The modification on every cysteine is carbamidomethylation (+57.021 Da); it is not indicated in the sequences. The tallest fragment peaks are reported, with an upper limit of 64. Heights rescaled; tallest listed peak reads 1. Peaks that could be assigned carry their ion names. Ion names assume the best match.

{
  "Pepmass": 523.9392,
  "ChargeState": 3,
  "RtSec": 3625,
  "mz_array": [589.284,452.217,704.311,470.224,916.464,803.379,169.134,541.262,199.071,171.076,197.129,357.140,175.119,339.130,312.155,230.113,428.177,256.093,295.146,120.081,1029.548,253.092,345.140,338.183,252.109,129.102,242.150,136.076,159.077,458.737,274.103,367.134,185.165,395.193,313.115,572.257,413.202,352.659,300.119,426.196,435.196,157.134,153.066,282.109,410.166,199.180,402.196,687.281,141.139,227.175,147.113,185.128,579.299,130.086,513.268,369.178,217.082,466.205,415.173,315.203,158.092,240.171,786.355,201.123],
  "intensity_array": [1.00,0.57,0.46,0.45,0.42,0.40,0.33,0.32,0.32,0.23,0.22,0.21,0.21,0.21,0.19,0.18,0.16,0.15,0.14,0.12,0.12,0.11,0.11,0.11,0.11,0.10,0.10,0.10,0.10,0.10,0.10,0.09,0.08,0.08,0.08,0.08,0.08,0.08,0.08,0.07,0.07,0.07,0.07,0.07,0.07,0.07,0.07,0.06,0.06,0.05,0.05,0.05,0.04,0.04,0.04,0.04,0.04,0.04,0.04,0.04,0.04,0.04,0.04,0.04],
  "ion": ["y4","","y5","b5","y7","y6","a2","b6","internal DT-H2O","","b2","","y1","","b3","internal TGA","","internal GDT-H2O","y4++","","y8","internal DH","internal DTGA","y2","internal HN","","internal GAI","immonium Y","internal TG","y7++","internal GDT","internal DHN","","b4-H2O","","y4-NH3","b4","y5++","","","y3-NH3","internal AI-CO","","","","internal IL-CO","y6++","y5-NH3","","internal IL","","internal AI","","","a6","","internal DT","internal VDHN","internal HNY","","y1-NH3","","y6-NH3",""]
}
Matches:
#1 [Delta:H(2)C(2)]-LGDTGAILVDHNYR (90%)
Calculated monoisotopic mass: 1568.7947 Da | Error: +0.7 ppm | Intensity explained: 74% | Bond coverage: 11 of 13 | Protein's organism: Treponema denticola | Measured neutral mass: 1568.796 Da

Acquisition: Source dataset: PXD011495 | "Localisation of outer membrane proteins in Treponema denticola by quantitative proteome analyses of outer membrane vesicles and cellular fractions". This sample is of Treponema denticola ATCC 35405 origin. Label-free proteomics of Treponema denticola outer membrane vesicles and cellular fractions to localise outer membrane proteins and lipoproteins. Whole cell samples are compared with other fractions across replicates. Recorded for this sample: strain: ATCC 35405. Peptides were generated by digestion with trypsin. Data were collected on Q Exactive.